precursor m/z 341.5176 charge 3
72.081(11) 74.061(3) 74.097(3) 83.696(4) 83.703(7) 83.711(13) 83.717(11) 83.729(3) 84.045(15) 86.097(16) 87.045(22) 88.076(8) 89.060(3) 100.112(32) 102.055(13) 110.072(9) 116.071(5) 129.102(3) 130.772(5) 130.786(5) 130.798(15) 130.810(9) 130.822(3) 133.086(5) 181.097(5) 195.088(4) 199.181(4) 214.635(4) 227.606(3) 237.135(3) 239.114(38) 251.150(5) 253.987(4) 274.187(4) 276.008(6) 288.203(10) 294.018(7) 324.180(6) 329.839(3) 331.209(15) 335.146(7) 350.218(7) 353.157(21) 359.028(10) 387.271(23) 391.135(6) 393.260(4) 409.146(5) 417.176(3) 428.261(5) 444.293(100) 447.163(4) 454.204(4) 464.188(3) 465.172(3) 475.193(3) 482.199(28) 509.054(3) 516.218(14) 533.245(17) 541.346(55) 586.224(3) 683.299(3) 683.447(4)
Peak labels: y2 +RL (288.203), y3 +V (387.271), y4 +G (444.293), y5 +P (541.346), b2 +TH (239.114), b3 +N (353.157), b4 +E (482.199), b3-H2O (335.146), b4-H2O (464.188), b4-NH3 (465.172), a1 (74.061), a4 (454.204), imm(V) (72.081), imm(E-H2O) (84.045), imm(L/I) (86.097), imm(E) (102.055), imm(H) (110.072)
Peptide call: THNEPGVRL (99%)
Molecular formula: C43H71N15O14
Error: +0.5 ppm
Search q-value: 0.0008
Neutral mass: 1021.531 Da

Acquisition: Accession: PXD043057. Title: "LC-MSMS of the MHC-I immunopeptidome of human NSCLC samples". Origin (species): Homo sapiens. These peptides were analyzed without prior protease digestion. Instrument | orbitrap.